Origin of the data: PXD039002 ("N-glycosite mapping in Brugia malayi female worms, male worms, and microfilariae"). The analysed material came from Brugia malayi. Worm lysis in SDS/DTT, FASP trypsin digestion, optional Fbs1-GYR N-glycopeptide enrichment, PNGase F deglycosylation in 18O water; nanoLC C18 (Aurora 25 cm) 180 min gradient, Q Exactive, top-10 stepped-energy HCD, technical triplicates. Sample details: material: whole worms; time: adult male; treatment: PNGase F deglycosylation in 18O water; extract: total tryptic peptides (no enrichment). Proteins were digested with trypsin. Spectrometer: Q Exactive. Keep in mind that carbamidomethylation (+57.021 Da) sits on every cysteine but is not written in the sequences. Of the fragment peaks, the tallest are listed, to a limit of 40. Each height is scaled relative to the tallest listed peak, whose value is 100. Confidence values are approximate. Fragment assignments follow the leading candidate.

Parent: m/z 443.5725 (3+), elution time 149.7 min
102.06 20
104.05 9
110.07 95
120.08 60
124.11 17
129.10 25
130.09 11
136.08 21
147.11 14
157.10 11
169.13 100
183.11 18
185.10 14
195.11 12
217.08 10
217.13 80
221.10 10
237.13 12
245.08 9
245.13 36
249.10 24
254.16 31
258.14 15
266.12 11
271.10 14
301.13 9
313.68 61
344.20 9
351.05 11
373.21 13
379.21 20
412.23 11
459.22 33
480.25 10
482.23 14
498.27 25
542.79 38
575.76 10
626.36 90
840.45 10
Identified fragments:
- y1, 147.11
- y3, 373.21
- y5, 626.36
- y5 2+, 313.68
- y7, 840.45
- y9 2+, 542.79
- b2, 245.13
- y1-H2O, 129.10
- y1-NH3, 130.09
- y2-H2O, 258.14
- a2, 217.13
- internal PR, 254.16
- internal PFV, 344.20
- internal PFVD, 459.22
- internal PRPE, 480.25
- immonium E, 102.06
- immonium M, 104.05
- immonium F, 120.08
Best candidate: LMPFVDPRPEK
Match confidence: confident, 99%
Modified residues: none | Mass error: -0.1 ppm | Share of listed intensity explained: 54% | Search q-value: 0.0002 | Organism: Brugia malayi | Neutral mass: 1327.696 Da | Order not fixed by the main ion series: L1-M2, P3-F4, V5-D6, P7-R8, P9-E10